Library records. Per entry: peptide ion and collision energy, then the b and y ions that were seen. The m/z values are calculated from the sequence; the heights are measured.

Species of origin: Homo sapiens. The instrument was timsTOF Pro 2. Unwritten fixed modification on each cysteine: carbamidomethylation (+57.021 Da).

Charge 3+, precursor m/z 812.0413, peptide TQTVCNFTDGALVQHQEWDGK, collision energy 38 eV
204.134  56% <y2>, 230.114  70% <b2>, 319.161  29% <y3>, 331.161  75% <b3>, 430.230  29% <b4>,
450.204  49% <y7++>, 505.241  82% <y4>, 563.767  45% <y9++>, 590.260  35% <b5>, 634.283  45% <y5>,
762.342  24% <y6>, 792.376  43% <y14++>, 851.372  23% <b7>, 865.910  80% <y15++>, 899.401  26% <y7>,
922.932  35% <y16++>, 1002.947  100% <y17++>, 1027.459  41% <y8>, 1052.481  62% <y18++>, 1103.005  75% <y19++>,
1126.528  16% <y9>, 1239.612  11% <y10>, 1308.589  27% <b12>, 1367.670  13% <y12>

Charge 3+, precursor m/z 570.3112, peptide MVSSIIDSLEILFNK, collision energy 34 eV
261.158  81% <y4++>, 408.224  87% <y3>, 518.264  100% <b5>, 634.392  64% <y5>, 763.435  23% <y6>

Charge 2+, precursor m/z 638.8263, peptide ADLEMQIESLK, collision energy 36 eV
300.155  26% <b3>, 347.229  58% <y3>, 429.198  58% <b4>, 476.271  85% <y4>, 560.238  10% <b5>,
589.356  52% <y5>, 688.297  26% <b6>, 717.414  44% <y6>, 848.455  100% <y7>, 977.497  31% <y8>,
1090.581  13% <y9>, 1205.608  19% <y10>

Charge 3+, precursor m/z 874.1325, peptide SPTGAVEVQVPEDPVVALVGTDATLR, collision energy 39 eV
389.251  29% <y3>, 460.288  29% <y4>, 513.267  36% <b6>, 575.315  44% <y5>, 642.309  33% <b7>,
656.385  37% <y13++>, 676.362  32% <y6>, 733.384  100% <y7>, 741.378  33% <b8>, 826.946  52% <y16++>,
832.452  83% <y8>, 869.436  34% <b9>, 876.481  18% <y17++>, 940.510  25% <y18++>, 945.536  52% <y9>,
968.505  85% <b10>, 1016.573  50% <y10>, 1115.642  30% <y11>, 1194.600  32% <b12>, 1309.627  25% <b13>,
1505.748  34% <b15>, 1604.817  14% <b16>, 1675.854  29% <b17>

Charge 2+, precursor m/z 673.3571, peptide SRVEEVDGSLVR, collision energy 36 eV
472.251  66% <b4>, 531.325  92% <y5>, 601.294  49% <b5>, 646.352  83% <y6>, 700.362  46% <b6>,
745.420  38% <y7>, 815.389  100% <b7>, 874.463  22% <y8>, 1003.505  48% <y9>, 1072.527  61% <b10>,
1102.574  66% <y10>

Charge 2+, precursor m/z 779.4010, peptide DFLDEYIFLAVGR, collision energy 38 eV
263.103  100% <b2>, 331.209  58% <y3>, 376.187  58% <b3>, 402.246  17% <y4>, 491.214  36% <b4>,
515.330  55% <y5>, 620.256  76% <b5>, 662.398  85% <y6>, 775.482  38% <y7>, 783.320  39% <b6>,
896.404  46% <b7>, 938.546  42% <y8>, 1067.588  7% <y9>, 1182.615  36% <y10>

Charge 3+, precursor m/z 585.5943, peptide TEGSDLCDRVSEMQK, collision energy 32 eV
406.212  45% <y3>, 576.760  33% <y9++>, 622.286  46% <y5>, 690.816  66% <y11++>, 721.355  57% <y6>,
734.332  45% <y12++>, 762.843  100% <y13++>, 877.456  43% <y7>, 992.483  40% <y8>, 1152.514  16% <y9>,
1265.598  34% <y10>

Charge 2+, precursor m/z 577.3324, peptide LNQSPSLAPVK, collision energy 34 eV
228.134  36% <b2>, 246.181  73% <y2>, 343.234  100% <y3>, 356.193  45% <b3>, 414.271  39% <y4>,
443.225  55% <b4>, 527.355  93% <y5>, 614.387  38% <y6>, 711.440  85% <y7>, 798.472  21% <y8>,
811.431  41% <b8>, 908.484  33% <b9>, 926.531  32% <y9>, 1040.573  32% <y10>

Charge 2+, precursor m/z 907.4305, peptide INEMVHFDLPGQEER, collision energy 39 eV
357.177  51% <b3>, 488.217  100% <b4>, 715.337  84% <y6>, 724.345  61% <b6>, 828.421  59% <y7>,
871.413  57% <b7>, 943.448  33% <y8>, 986.440  53% <b8>, 1090.516  65% <y9>, 1099.524  23% <b9>,
1227.575  49% <y10>

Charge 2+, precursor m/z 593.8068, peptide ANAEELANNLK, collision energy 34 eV
260.197  18% <y2>, 374.240  11% <y3>, 488.283  51% <y4>, 559.320  100% <y5>, 672.404  61% <y6>,
801.446  24% <y7>, 813.374  14% <b8>, 930.489  5% <y8>, 1001.526  38% <y9>

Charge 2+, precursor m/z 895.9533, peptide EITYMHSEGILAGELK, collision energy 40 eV
243.134  48% <b2>, 260.197  100% <y2>, 446.261  64% <y4>, 507.245  38% <b4>, 517.298  36% <y5>,
630.382  39% <y6>, 638.285  36% <b5>, 743.466  38% <y7>, 775.344  64% <b6>, 800.488  54% <y8>,
1016.562  18% <y10>, 1048.440  26% <b9>, 1153.621  46% <y11>, 1161.525  36% <b10>, 1274.609  37% <b11>,
1284.662  10% <y12>

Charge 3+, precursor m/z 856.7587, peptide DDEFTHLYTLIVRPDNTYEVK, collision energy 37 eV
231.061  97% <b2>, 246.181  83% <y2>, 360.104  38% <b3>, 375.224  66% <y3>, 507.172  71% <b4>,
538.287  55% <y4>, 608.220  46% <b5>, 610.817  67% <y10++>, 618.283  81% <b10++>, 745.279  51% <b6>,
753.378  43% <y6>, 774.425  46% <y13++>, 802.409  33% <b13++>, 855.957  68% <y14++>, 858.363  52% <b7>,
908.449  29% <b15++>, 912.499  54% <y15++>, 965.457  41% <y8>, 965.471  33% <b16++>, 981.028  29% <y16++>,
1015.995  56% <b17++>, 1021.426  28% <b8>, 1031.552  24% <y17++>, 1105.086  93% <y18++>, 1122.474  40% <b9>,
1162.047  100% <b19++>, 1169.608  35% <y19++>, 1211.582  38% <b20++>, 1235.558  21% <b10>

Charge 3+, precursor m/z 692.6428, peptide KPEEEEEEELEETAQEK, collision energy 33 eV
226.155  45% <b2>, 404.214  41% <y3>, 436.188  58% <b7++>, 475.251  32% <y4>, 484.240  47% <b4>,
500.709  51% <b8++>, 538.759  42% <y9++>, 565.230  81% <b9++>, 576.299  48% <y5>, 613.283  28% <b5>,
621.772  55% <b10++>, 705.341  100% <y6>, 742.325  14% <b6>, 834.384  32% <y7>, 871.368  31% <b7>,
947.468  60% <y8>, 1000.411  33% <b8>, 1076.511  32% <y9>, 1129.453  36% <b9>, 1242.537  25% <b10>

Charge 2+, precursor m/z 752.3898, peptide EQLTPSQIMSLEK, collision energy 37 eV
258.108  37% <b2>, 276.155  8% <y2>, 371.193  36% <b3>, 389.239  12% <y3>, 472.240  19% <b4>,
476.271  16% <y4>, 607.312  24% <y5>, 720.396  9% <y6>, 784.384  12% <b7>, 848.455  7% <y7>,
935.487  12% <y8>, 1028.508  5% <b9>, 1032.539  100% <y9>, 1115.540  12% <b10>, 1133.587  45% <y10>,
1246.671  11% <y11>, 1374.730  1% <y12>